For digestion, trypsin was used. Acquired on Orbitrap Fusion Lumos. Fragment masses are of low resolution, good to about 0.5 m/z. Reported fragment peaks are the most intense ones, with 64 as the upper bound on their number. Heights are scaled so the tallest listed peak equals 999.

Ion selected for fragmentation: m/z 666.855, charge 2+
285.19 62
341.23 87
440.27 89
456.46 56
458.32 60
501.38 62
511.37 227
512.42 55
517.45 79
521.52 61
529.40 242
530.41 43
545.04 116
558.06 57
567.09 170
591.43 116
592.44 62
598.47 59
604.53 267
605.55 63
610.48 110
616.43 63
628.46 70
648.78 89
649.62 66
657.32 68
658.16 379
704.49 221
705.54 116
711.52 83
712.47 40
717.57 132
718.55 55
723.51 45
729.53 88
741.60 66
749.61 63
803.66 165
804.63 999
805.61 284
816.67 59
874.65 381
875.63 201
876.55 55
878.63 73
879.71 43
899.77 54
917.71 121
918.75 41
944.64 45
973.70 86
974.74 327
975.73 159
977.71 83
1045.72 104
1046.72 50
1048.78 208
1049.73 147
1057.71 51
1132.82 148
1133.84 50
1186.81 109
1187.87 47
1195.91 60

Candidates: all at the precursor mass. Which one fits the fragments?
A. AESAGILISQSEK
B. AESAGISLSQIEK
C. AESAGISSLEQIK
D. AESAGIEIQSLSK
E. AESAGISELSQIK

Answer: B, AESAGISLSQIEK. How many b and y ions does each candidate match? 9 for A, 16 for B, 12 for C, 10 for D and 10 for E.

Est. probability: 99%
Peak annotations:
341.23	b4-H2O+
501.38	a6+
511.37	b6-H2O+
517.45	y4+
529.40	b6+
530.41	b6+ iso1
567.09	y11++
598.47	b7-H2O+
604.53	y5+
605.55	y5+ iso1
616.43	b7+
658.16	prec-H2O++
711.52	b8-H2O+
712.47	b8-H2O+ iso1
717.57	y6+
718.55	y6+ iso1
729.53	b8+
804.63	y7+
805.61	y7+ iso1
816.67	b9+
899.77	y8-H2O+
917.71	y8+
918.75	y8+ iso1
944.64	b10+
974.74	y9+
975.73	y9+ iso1
1045.72	y10+
1046.72	y10+ iso1
1057.71	b11+
1132.82	y11+
1133.84	y11+ iso1
1186.81	b12+
1187.87	b12+ iso1